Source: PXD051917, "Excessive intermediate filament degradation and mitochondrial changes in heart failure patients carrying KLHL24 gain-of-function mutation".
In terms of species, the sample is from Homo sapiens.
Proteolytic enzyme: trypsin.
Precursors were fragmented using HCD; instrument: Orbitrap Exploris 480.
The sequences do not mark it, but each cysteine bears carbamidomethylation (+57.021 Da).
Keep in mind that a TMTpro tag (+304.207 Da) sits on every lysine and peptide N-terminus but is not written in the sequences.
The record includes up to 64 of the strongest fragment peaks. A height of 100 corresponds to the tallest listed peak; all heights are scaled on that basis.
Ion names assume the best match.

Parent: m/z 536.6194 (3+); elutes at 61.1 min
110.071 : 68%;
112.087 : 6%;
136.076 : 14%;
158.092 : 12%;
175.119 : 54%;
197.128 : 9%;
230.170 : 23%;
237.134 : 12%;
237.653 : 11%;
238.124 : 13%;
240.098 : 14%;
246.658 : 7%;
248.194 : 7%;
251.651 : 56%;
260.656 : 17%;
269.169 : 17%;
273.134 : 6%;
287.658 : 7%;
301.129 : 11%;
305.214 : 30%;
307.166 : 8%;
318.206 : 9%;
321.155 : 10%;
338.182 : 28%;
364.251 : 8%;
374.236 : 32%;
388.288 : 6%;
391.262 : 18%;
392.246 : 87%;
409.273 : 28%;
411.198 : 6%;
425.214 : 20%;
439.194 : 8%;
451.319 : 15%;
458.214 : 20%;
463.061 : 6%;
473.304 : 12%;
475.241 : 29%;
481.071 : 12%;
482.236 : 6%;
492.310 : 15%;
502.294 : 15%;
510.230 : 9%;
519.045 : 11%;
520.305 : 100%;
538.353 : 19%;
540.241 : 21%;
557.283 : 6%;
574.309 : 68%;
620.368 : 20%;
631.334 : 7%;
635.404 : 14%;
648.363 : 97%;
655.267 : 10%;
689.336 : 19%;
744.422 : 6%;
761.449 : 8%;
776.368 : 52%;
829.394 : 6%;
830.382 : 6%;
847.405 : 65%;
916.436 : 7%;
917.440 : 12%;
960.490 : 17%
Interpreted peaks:
175.119	y1
338.182	y2
475.241	y3
238.124	y3++
574.309	y4
287.658	y4++
689.336	y5
776.368	y6
847.405	y7
960.490	y8
392.246	b1
520.305	b2
648.363	b3
761.449	b4
158.092	y1-NH3
321.155	y2-NH3
458.214	y3-NH3
557.283	y4-NH3
829.394	y7-H2O
830.382	y7-NH3
502.294	b2-H2O
631.334	b3-NH3
744.422	b4-NH3
364.251	a1
492.310	a2
620.368	a3
237.134	int(VH)
273.134	int(HY-CO)
301.129	int(HY)
439.194	int(SDVH)
110.071	immonium H
112.087	immonium R-NH3
136.076	immonium Y
305.214	intact tag
Matches:
1) SQQLASDVHYR: 0.99
Modified residues: only the fixed ones; Molecular formula: C63[13C]7H111N19[15N]2O22; Precursor mass error: -1.5 ppm; Matched intensity: 68%; Protein match: Nebulin-related-anchoring protein (NRAP, Q86VF7); Protein positions: 1615-1625; Protein's organism: Homo sapiens; Neutral mass: 1606.836 Da; Order not shown by the fragments: none